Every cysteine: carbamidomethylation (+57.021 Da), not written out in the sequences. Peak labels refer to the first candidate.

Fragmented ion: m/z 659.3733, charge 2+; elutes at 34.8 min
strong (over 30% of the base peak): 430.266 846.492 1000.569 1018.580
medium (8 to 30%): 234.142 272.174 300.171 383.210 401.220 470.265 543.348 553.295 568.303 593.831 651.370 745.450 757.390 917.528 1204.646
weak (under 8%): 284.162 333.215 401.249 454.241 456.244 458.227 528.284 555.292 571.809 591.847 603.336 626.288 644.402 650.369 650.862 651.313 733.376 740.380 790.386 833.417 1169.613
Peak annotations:
  234.142 y2
  333.215 y3
  430.266 y4
  543.348 y5
  644.402 y6
  745.450 y7
  846.492 y8
  917.528 y9
  1018.580 y10
  1204.646 y11
  300.171 b2
  401.220 b3
  1000.569 y10-H2O
  593.831 y11-H2O²⁺
  383.210 b3-H2O
  454.241 b4-H2O
  555.292 b5-H2O
  757.390 b7-H2O
  272.174 a2
  650.369 p-H2O²⁺
  650.862 p-NH3²⁺
  284.162 internal PVS
Ranked matches:
- IWTATTTIPVSK	0.99
Modified residues: none | Monoisotopic mass: 1316.7340 Da | Precursor error: -1.5 ppm | Share of listed intensity explained: 79% | Backbone bonds with an ion: 10 of 11

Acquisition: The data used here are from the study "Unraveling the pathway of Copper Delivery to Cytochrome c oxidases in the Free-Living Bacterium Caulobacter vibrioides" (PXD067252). The origin of the sample is Caulobacter vibrioides NA1000. Conditions of this sample: strain: NA1000; material: whole cells. Proteins were cut into peptides with trypsin. Instrument for these spectra: timsTOF Pro.